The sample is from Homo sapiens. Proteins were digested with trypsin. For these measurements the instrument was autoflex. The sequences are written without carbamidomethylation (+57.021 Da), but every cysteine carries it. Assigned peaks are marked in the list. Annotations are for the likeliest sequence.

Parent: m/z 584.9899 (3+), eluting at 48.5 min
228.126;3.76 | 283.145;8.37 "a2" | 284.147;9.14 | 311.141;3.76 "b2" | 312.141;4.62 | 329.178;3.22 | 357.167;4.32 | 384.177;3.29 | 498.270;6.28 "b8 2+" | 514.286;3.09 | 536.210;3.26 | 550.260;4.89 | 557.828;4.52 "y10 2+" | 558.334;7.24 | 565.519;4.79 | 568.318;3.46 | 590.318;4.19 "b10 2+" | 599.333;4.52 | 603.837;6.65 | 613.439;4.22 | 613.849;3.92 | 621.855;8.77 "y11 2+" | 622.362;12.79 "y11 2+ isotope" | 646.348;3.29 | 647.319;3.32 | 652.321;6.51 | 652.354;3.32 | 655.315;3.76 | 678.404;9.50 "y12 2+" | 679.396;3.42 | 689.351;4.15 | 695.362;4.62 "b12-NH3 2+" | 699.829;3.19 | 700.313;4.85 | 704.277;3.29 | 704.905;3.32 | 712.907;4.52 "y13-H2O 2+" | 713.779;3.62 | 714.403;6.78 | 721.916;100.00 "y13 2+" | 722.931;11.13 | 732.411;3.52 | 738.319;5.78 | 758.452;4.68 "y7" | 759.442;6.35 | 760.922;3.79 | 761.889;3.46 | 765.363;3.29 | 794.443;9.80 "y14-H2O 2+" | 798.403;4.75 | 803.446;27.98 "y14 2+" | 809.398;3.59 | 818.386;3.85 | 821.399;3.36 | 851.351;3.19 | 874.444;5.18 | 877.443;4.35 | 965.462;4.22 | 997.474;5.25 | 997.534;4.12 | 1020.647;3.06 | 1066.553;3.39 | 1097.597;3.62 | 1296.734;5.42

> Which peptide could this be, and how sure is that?
#1 FYSLQSLRPSQVTVK	high, 99%

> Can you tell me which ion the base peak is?
m/z 721.916 is assigned as y13 2+, that is, the last 13 residues (SLQSLRPSQVTVK), charge 2+.

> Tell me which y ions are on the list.
y7, y10, y11, y12, y13 and y14.